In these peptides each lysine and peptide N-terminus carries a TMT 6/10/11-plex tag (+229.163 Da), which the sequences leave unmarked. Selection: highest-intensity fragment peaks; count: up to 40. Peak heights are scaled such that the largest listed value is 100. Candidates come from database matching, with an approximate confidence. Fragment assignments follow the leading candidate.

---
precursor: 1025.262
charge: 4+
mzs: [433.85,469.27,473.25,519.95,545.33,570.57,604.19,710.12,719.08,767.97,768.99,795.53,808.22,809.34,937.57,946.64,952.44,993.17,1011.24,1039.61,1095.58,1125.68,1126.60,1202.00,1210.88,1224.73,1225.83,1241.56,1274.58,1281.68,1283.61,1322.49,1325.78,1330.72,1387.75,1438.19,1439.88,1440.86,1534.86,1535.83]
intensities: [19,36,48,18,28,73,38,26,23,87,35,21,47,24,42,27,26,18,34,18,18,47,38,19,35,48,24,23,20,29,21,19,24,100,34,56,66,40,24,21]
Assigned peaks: 433.85 -> b7 2+, 469.27 -> b3, 473.25 -> y2, 519.95 -> b9 2+, 570.57 -> b4, 719.08 -> y13-H3PO4 2+, 767.97 -> y13 2+, 795.53 -> b6, 808.22 -> y5, 809.34 -> y5 13C, 937.57 -> b8, 946.64 -> y16 2+, 952.44 -> y7, 1011.24 -> b20 2+, 1039.61 -> y8, 1125.68 -> b10, 1202.00 -> y22-H2O 2+ or y22-NH3 2+, 1210.88 -> y22 2+, 1224.73 -> b11, 1225.83 -> b11 13C, 1241.56 -> y10, 1281.68 -> y24 2+, 1322.49 -> b26-H2O 2+ or y11-H2O, 1325.78 -> b12, 1439.88 -> b13, 1440.86 -> b13 13C, 1534.86 -> y13, 1535.83 -> y13 13C
Candidate sequences:
  APATPQAATSVTNPAAGDGISVQNDPPVDSSGSPAS(+79.97)PK - 90%
  APATPQAATSVTNPAAGDGISVQNDPPVDSSGS(+79.97)PASPK - 5%
Same sequence; the site is what is uncertain.
Calculated mass: 4096.9996 Da | Matched intensity: 69% | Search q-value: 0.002 | Protein: Tripeptidyl-peptidase 2 (TppII, Q9V6K1) | Location: 1147-1184 | Protein's organism: Drosophila melanogaster | Neutral mass: 4097.019 Da | Order taken from the database: A1-A3, P5-Q6, G17-I20, S21-V22, Q23-D25, P26-V28, D29-S30, G32-S33, P34-S36, P37-K38

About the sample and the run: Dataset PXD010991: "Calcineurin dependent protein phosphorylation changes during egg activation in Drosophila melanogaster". The origin of the sample is Drosophila melanogaster. Recorded for this sample: material: mature oocytes and activated unfertilized eggs (mixed in TMT set); extract: global proteome (high-pH reversed-phase fractions combined); mixed conditions: control and calcineurin-perturbed germline, oocyte and activated egg. Proteolytic enzyme: trypsin. Measured on Orbitrap Fusion. The fragment scans are low resolution (about ±0.5 m/z).